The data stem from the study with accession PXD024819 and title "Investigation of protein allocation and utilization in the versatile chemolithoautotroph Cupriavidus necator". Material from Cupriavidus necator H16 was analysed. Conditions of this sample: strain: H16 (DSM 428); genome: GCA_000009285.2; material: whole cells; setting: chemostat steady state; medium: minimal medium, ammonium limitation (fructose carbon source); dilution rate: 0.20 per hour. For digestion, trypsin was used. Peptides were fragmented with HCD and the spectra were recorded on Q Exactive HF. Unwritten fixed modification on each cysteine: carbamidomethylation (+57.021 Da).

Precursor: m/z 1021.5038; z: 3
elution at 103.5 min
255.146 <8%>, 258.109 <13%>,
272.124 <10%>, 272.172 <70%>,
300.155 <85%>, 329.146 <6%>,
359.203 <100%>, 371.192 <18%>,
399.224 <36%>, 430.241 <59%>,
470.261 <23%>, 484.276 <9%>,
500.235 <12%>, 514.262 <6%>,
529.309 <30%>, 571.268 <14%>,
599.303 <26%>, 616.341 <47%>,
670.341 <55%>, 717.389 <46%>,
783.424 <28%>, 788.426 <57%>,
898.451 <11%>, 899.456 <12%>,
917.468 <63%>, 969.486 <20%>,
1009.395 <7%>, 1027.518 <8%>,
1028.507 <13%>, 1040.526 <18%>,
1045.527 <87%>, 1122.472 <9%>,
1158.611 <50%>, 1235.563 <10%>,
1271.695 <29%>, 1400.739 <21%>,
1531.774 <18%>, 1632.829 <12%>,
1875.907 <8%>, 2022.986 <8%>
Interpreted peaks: 272.172 -> y2 +PR, 359.203 -> y3 +S, 430.241 -> y4 +A, 529.309 -> y5 +V, 616.341 -> y6 +S, 717.389 -> y7 +T, 788.426 -> y8 +A, 917.468 -> y9 +E, 1045.527 -> y10 +Q, 1158.611 -> y11 +L, 1271.695 -> y12 +L, 1400.739 -> y13 +E, 1531.774 -> y14 +M, 1632.829 -> y15 +T, 1875.907 -> y17 +DQ, 2022.986 -> y18 +F, 300.155 -> b3 +DAL, 399.224 -> b4 +V, 470.261 -> b5 +A, 599.303 -> b6 +E, 670.341 -> b7 +A, 783.424 -> b8 +I, 898.451 -> b9 +D, 969.486 -> b10 +A, 1040.526 -> b11 +A, 255.146 -> y2-NH3, 899.456 -> y9-H2O, 1027.518 -> y10-H2O, 1028.507 -> y10-NH3, 514.262 -> y10-H2O++, 258.109 -> QE internal, 272.124 -> AEA internal, 329.146 -> QEA internal, 371.192 -> LQE internal, 484.276 -> ELLQ internal
Possible sequences:
1. DALVAEAIDAAFDQTMELLQEATSVASPR | 99%
PTMs: none
Formula: C131H212N34O48S
Calculated monoisotopic mass: 3061.4914 Da
Mass error: -0.6 ppm
Cleavages seen: 24 of 28
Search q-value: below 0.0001
Precursor neutral mass: 3061.490 Da